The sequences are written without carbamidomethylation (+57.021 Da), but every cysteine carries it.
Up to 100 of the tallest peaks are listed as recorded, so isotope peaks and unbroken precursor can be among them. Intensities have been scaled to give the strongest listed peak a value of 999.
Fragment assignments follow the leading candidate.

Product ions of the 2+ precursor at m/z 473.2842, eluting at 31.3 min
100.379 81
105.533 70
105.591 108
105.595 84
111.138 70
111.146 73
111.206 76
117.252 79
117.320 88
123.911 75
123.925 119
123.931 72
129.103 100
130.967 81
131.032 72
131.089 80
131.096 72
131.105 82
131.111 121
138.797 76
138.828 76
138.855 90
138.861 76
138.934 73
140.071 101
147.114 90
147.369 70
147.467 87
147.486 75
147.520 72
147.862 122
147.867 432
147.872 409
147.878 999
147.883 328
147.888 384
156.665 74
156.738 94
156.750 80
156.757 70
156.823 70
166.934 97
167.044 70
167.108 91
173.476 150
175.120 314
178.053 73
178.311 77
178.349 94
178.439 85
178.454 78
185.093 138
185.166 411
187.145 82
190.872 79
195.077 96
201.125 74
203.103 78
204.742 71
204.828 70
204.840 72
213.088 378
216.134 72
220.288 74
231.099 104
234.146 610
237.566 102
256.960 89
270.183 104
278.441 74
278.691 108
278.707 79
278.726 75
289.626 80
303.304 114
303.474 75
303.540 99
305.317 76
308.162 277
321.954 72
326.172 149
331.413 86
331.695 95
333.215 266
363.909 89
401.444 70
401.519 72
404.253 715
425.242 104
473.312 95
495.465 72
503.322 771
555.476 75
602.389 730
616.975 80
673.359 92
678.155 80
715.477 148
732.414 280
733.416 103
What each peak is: 147.11: y1, 234.15: y2, 333.22: y3, 404.25: y4, 503.32: y5, 602.39: y6, 715.48: y7, 231.10: b2, 129.10: y1-H2O, 216.13: y2-H2O, 213.09: b2-H2O, 326.17: b3-H2O, 425.24: b4-H2O, 203.10: a2, 270.18: int VVA
Rank 1: ETIVVAVSK
Confidence: very high
Elemental formula: C42H76N10O14
Theoretical neutral mass: 944.5542 Da
Precursor error: -0.4 ppm
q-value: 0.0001
Taxon: Nitratidesulfovibrio vulgaris
Precursor neutral mass: 944.554 Da
Residues whose order the peaks leave open: E1-T2

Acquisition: Species of origin: Nitratidesulfovibrio vulgaris str. Hildenborough. The protein sample was treated with trypsin for digestion. Instrument: Orbitrap Fusion (fragmentation by HCD).